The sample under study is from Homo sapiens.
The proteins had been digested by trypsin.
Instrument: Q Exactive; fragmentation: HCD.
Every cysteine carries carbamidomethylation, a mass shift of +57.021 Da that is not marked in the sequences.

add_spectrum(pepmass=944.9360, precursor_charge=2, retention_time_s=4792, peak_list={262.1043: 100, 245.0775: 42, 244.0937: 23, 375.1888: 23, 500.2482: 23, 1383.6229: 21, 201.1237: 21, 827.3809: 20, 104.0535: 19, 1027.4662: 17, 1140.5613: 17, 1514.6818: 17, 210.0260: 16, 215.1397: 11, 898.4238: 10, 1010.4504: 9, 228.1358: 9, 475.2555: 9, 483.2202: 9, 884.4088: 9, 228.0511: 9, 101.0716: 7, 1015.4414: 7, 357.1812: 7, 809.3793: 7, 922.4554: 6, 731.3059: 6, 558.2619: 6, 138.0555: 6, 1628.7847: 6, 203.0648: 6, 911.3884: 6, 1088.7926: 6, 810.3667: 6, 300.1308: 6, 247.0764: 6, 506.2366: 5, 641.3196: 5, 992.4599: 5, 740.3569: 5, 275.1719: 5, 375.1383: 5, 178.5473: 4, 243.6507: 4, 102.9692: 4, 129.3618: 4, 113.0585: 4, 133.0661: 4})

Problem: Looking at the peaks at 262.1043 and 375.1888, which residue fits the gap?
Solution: The two peaks differ by 113.0845; this matches leucine or isoleucine (L/I), residue mass 113.0841.

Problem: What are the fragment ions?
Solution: 101.0716 Q immonium, 104.0535 M immonium, 201.1237 b2, 228.1358 internal IN, 244.0937 y2-H2O, 245.0775 y2-NH3, 247.0764 internal DM, 262.1043 y2, 300.1308 internal GQN, 357.1812 y3-H2O, 375.1888 y3, 483.2202 b5-NH3, 500.2482 b5, 506.2366 y4, 641.3196 internal PTEAEL, 731.3059 y6-H2O, 809.3793 b8-H2O, 810.3667 b8-NH3, 827.3809 b8, 898.4238 b9, 1010.4504 b10-NH3, 1027.4662 b10, 1140.5613 b11, 1383.6229 b13, 1514.6818 b14

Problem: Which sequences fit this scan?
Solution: SLGQNPTEAELQDMINE
Assignment confidence: 99%

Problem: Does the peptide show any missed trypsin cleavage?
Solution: No site was missed.

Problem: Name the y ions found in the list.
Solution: y2, y3 and y4.